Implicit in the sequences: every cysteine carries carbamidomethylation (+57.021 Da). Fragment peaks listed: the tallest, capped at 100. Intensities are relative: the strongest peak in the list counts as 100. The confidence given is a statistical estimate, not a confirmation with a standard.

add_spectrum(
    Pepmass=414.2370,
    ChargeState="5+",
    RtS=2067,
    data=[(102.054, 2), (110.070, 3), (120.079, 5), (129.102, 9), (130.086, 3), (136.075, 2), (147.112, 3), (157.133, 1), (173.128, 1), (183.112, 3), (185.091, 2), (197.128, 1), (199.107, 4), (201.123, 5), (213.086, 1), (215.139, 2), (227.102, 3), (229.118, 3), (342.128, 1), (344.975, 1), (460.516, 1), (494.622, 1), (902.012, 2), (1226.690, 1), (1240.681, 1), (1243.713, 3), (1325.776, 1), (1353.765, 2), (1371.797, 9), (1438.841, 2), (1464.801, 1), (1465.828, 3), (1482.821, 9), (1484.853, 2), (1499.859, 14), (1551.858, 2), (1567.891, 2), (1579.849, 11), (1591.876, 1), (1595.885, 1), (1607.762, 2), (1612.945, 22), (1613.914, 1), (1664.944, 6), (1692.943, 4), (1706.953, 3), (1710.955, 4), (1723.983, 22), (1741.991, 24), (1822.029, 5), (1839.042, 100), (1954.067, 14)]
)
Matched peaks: 147.112 is y1, 1243.713 is y10, 1371.797 is y11, 1499.859 is y12, 1612.945 is y13, 1741.991 is y14, 1839.042 is y15, 1954.067 is y16, 229.118 is b2, 129.102 is y1-H2O, 130.086 is y1-NH3, 1226.690 is y10-NH3, 1723.983 is y14-H2O, 1822.029 is y15-NH3, 201.123 is a2, 185.091 is int. DP-CO, 199.107 is int. PE-CO, 213.086 is int. DP, 227.102 is int. PE, 342.128 is int. DPE, 102.054 is imm. E
Proposed peptides:
1. IDPEIQKIRTAEREQIK (99%)
Modified residues: none
Molecular formula: C89H155N27O29
Calculated monoisotopic mass: 2066.1484 Da
Precursor mass error: +0.1 ppm
Protein: Keratin, type II cytoskeletal 4 (Krt4, P07744)
Organism: Mus musculus
Stretches of unproven order: I8-I16

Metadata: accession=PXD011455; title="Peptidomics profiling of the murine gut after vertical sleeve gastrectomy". Species sampled: Mus musculus. Tissue homogenised in 6M guanidine HCl, proteins precipitated with 80% acetonitrile, HLB micro-elution SPE, reduction and alkylation; nano and normal flow LC-MS/MS on Ultimate 3000 with Q Exactive Plus, data-dependent acquisition, intact peptide search. Conditions of this sample: extract: 80% acetonitrile supernatant, HLB solid phase extraction, reduced and alkylated peptides. Proteolytic digestion was not part of the sample preparation.